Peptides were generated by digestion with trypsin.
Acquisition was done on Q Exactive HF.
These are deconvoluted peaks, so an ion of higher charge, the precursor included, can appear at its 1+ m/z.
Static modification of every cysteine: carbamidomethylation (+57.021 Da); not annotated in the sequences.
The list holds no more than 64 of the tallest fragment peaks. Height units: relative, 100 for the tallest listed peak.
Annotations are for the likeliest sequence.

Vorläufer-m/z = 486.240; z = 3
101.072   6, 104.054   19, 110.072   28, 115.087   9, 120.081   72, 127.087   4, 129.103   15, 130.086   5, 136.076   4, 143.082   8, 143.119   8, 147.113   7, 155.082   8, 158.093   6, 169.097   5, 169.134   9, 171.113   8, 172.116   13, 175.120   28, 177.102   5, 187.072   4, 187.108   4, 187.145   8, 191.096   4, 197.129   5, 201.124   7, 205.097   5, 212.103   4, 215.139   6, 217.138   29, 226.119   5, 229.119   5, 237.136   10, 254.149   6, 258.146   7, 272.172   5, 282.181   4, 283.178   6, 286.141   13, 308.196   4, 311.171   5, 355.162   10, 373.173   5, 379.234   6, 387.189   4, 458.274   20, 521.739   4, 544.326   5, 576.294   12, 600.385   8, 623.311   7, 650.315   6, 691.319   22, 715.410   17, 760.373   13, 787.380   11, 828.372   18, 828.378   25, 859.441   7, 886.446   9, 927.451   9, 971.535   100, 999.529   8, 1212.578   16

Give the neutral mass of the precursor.
The neutral mass is 1455.698 Da, from (m/z − 1.00728) × 3.

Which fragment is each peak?
M immonium	104.054
H immonium	110.072
y(1)-NH3	158.093
y(1)	175.120
a(2)	217.138
internal GLD	286.141
y(9)++	521.739
y(5)	576.294
y(6)	691.319
y(7)	828.378
y(8)	927.451
y(11)	1212.578

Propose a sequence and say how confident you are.
MLGLDVHDCAVAR (0.99)

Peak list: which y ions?
y1, y5, y6, y7, y8, y9 and y11.